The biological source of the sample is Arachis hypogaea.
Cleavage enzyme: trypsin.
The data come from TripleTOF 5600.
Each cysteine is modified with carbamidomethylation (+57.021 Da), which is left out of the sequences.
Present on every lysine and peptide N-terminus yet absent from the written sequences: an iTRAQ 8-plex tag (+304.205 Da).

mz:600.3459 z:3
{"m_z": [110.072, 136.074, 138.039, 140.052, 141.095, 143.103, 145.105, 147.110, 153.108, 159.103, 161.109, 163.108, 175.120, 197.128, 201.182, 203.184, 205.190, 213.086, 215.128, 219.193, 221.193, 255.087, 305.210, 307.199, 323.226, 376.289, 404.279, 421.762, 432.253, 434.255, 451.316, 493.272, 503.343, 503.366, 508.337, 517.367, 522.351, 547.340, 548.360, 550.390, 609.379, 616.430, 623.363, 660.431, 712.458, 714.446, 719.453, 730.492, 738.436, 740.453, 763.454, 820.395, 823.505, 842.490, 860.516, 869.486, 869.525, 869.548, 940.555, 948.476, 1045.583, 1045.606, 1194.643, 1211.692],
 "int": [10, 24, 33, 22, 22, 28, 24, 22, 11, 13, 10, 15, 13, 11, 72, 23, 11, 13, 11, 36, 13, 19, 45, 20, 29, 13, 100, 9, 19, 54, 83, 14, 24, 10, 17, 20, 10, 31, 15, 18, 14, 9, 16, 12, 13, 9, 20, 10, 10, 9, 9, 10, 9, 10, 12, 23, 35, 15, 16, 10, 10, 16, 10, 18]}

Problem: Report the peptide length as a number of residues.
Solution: Its length is 12 residues.

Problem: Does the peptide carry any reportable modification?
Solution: Nope.

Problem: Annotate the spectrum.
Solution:
| m/z | ion |
|---|---|
| 451.316 | y1 +K |
| 508.337 | y2 +G |
| 609.379 | y3 +T |
| 763.454 | y5 +PG |
| 860.516 | y6 +P |
| 493.272 | b2 +GM |
| 719.453 | b4 +LL |
| 842.490 | y6-H2O |
| 421.762 | y6-H2O^2+ |
| 136.074 | immonium Y |
| 305.210 | intact tag |

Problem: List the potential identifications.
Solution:
1) GMLLYGPPGTGK	confident, 99%

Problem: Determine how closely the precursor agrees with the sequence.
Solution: That is an error of -6.3 ppm, since the calculated m/z is 600.3497.

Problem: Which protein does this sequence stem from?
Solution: Vesicle-fusing ATPase (Ahy_B03g063224, A0A444ZWR3), residues 261 to 272; number of other genes with the same peptide: 1.

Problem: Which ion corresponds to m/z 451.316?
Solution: The peak at m/z 451.316 is the ion y1, which here means the last residue (K), charge 1+.

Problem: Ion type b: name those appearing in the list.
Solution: b2 and b4.